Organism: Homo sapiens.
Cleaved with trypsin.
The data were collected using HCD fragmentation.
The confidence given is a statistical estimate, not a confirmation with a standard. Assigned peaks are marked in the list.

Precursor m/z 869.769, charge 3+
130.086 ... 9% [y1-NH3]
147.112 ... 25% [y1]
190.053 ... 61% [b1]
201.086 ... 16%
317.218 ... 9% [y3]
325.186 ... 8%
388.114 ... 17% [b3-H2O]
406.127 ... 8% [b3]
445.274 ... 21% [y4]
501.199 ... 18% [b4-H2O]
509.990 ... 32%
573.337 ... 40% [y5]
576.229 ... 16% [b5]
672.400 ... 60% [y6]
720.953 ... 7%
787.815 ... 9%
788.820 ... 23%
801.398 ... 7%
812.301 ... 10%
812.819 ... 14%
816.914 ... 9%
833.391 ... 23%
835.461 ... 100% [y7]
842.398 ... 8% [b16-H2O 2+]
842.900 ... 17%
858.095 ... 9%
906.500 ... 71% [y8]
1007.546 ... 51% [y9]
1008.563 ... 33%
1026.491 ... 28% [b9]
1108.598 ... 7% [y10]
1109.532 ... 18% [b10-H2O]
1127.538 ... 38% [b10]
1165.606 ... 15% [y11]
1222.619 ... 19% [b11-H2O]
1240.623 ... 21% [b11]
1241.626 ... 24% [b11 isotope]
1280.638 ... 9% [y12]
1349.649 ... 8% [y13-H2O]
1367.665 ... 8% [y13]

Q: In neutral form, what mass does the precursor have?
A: Multiplying (m/z − 1.00728) by 3 gives a neutral mass of 2606.285 Da.

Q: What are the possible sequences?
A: (+42.01)-M(+15.99)ESLGLHTVTLSDGTTAYVQQAVK (high)

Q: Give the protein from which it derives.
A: Zinc finger protein 76 (ZNF76, P36508), residues 1 to 24.